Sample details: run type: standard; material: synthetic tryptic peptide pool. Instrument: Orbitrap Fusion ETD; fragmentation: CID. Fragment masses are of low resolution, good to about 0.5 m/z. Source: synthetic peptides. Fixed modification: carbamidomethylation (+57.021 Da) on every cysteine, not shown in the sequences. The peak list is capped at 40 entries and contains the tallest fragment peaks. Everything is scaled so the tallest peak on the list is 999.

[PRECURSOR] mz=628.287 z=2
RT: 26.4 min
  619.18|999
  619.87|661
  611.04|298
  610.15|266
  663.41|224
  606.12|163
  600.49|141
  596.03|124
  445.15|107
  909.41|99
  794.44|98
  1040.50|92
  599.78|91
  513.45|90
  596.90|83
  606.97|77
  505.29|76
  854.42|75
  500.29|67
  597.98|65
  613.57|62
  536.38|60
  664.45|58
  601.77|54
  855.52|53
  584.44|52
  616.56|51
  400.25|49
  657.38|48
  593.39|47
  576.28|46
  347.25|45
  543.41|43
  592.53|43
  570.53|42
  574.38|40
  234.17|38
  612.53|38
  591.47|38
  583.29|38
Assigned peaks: {"y_2 +SK": 234.17, "y_5 +SAL": 505.29, "y_7 +GT": 663.41, "y_8 +M": 794.44, "y_10 +MD": 1040.50, "y_4-H2O": 400.25, "b_4-NH3": 445.15, "b_5-NH3": 576.28, "y_9 or b_9": 909.41, "prec-H2O²⁺": 619.18, "y_7 13C": 664.45}
Interpretation: QSMDMGTSALSK
Certainty: 99%
Close rivals: none
Modifications: none | Calculated mass: 1254.5584 Da | Stretches of unproven order: Q1-S2, M3-D4, G6-T7, S8-L10, S11-K12